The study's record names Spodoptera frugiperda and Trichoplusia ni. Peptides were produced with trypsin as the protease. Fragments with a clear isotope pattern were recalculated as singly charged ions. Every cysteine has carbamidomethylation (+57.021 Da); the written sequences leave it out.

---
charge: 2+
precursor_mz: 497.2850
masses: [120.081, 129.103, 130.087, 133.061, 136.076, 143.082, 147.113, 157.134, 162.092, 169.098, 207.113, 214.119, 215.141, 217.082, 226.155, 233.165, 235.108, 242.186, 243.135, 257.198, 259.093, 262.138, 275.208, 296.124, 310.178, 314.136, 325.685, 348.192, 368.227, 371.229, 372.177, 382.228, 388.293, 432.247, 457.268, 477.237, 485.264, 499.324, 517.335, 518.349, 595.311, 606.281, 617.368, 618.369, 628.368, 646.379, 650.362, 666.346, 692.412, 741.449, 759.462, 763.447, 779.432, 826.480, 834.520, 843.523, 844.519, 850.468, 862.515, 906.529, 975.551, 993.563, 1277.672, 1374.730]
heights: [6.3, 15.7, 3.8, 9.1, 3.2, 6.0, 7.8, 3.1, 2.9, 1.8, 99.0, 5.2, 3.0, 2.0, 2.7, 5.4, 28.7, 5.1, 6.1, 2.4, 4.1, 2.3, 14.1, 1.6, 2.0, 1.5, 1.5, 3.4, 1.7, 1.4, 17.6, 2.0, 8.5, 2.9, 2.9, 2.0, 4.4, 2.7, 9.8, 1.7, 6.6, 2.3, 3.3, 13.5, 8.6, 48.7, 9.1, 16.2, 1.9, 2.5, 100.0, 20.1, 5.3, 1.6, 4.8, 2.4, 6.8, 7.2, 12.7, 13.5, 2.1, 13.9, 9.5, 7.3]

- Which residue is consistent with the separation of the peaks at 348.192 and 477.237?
  The two peaks differ by 129.045; this matches glutamate (E), residue mass 129.043.

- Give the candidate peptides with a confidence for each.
  #1 SFIEEIKK (confident, 99%)

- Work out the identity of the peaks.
  147.113 is y1, 275.208 is y2, 388.293 is y3, 517.335 is y4, 646.379 is y5, 759.462 is y6, 906.529 is y7, 235.108 is b2, 348.192 is b3, 477.237 is b4, 606.281 is b5, 129.103 is y1-18, 130.087 is y1-17, 257.198 is y2-18, 499.324 is y4-18, 628.368 is y5-18, 741.449 is y6-18, 371.229 is y6-18^2, 207.113 is a2, 993.563 is parent, 215.141 is IE-28 internal, 242.186 is IK internal, 243.135 is IE internal, 259.093 is EE internal, 372.177 is IEE internal, 485.264 is IEEI internal, 120.081 is imm. F

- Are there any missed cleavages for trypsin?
  1, located after K7.

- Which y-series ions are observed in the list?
  y1, y2, y3, y4, y5, y6 and y7.

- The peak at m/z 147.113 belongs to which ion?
  m/z 147.113 is y1: the last residue (K), charge 1+.